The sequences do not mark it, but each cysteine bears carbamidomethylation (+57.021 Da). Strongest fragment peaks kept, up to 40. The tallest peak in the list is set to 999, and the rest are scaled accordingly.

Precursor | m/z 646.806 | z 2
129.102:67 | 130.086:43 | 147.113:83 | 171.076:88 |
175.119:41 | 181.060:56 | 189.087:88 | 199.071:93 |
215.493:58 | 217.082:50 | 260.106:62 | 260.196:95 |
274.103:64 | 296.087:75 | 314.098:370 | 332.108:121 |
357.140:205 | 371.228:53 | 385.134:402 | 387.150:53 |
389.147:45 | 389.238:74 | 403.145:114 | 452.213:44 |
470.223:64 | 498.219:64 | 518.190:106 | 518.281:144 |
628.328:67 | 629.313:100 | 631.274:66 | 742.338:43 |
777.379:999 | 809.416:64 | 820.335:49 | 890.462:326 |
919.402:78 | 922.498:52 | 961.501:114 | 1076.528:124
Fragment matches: [(147.113, "y_1"), (260.196, "y_2"), (389.238, "y_3"), (518.281, "y_4"), (777.379, "y_6"), (890.462, "y_7"), (961.501, "y_8"), (1076.528, "y_9"), (217.082, "b_2"), (332.108, "b_3"), (403.145, "b_4"), (129.102, "y_1-H2O"), (130.086, "y_1-NH3"), (371.228, "y_3-H2O"), (628.328, "y_5-H2O"), (629.313, "y_5-NH3"), (199.071, "b_2-H2O"), (314.098, "b_3-H2O"), (385.134, "b_4-H2O"), (498.219, "b_5-H2O"), (189.087, "a_2"), (260.106, "internal MQ"), (274.103, "internal SDA"), (387.150, "internal QEE"), (389.147, "internal MQE"), (518.190, "internal MQEE")]
Assignment: ESDAIMQEELK - high
Mods: none
Formula: C53H89N13O22S
Monoisotopic mass: 1291.5966 Da
Bond coverage: 8 of 10
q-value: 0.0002
Neutral mass: 1291.597 Da
Residues whose order the peaks leave open: E1-S2, M6-Q7
Another precursor seems to contribute: LTHIETNIVVQCQNDR (3+), giving y_1 175.119, b_7 809.416, y_6 820.335, y_7 919.402, b_8 922.498

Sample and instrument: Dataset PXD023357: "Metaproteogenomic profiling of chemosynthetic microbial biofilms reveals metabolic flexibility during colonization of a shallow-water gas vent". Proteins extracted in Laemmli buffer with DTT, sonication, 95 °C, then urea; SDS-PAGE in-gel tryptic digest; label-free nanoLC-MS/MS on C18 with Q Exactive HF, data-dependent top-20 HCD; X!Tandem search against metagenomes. Recorded for this sample: organism: microbial mat metagenome (Epsilon- and Gammaproteobacteria); material: filamentous microbial biofilm; setting: shallow-water marine gas vent, about 3 m depth; extract: total protein, Laemmli buffer and urea, in-gel trypsin digest; method: label-free nanoLC-MS/MS, C18, Q Exactive HF, data-dependent acquisition. Protease used: trypsin.